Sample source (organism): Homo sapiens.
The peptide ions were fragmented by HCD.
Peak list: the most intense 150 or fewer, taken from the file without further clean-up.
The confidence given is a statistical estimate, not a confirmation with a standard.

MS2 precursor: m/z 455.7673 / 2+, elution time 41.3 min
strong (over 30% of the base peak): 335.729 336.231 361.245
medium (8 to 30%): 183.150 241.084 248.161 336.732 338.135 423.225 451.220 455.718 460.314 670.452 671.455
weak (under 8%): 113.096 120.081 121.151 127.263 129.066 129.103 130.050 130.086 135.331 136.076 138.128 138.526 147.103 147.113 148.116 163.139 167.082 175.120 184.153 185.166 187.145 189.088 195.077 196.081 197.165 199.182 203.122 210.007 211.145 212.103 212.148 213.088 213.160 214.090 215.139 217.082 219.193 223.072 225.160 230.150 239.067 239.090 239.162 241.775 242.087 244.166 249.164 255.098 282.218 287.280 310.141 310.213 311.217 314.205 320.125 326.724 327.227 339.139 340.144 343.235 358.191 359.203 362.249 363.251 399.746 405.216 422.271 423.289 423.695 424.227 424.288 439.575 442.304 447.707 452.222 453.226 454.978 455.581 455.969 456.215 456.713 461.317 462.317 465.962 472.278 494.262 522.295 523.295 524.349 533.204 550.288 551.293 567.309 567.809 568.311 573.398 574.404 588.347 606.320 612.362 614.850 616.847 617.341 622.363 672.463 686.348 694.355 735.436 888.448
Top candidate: [Gln->pyro-Glu]-QEPIVLTK (confidence 99%)
Chemical formula: C42H71N9O13
Bonds covered: 6 of 7
Fragment assignments: 335.729 y6^2+, 336.231 y6^2+ isotope, 361.245 y3, 460.314 y4, 670.452 y6, 451.220 b4, 183.150 PI-28 internal, 248.161 y2, 423.225 a4, 671.455 y6 isotope, 241.084 b2, 336.732 y6^2+ 2nd isotope, 338.135 b3, 461.317 y4 isotope, 573.398 y5, 213.088 a2, 550.288 b5, 147.113 y1, 362.249 y3 isotope, 211.145 PI internal, 452.222 b4 isotope, 129.103 y1-18, 310.213 PIV internal, 574.404 y5 isotope, 672.463 y6 2nd isotope, 424.227 a4 isotope, 551.293 b5 isotope, 522.295 a5, 339.139 b3 isotope, 130.086 y1-17, 249.164 y2 isotope, 184.153 PI-28 internal isotope, 230.150 y2-18, 453.226 b4 2nd isotope, 242.087 b2 isotope, 326.724 y6-18^2+, 215.139 LT internal, 223.072 b2-18, 343.235 y3-18, 363.251 y3 2nd isotope, 311.217 PIV internal isotope, 213.160 IV internal, 214.090 a2 isotope, 524.349 PIVLT internal, 320.125 b3-18, 212.148 PI internal isotope, 462.317 y4 2nd isotope, 185.166 IV-28 internal, 327.227 y6-18^2+ isotope, 442.304 y4-18, 314.205 VLT internal, 310.141 a3, 523.295 a5 isotope, 148.116 y1 isotope, 340.144 b3 2nd isotope, 187.145 LT-28 internal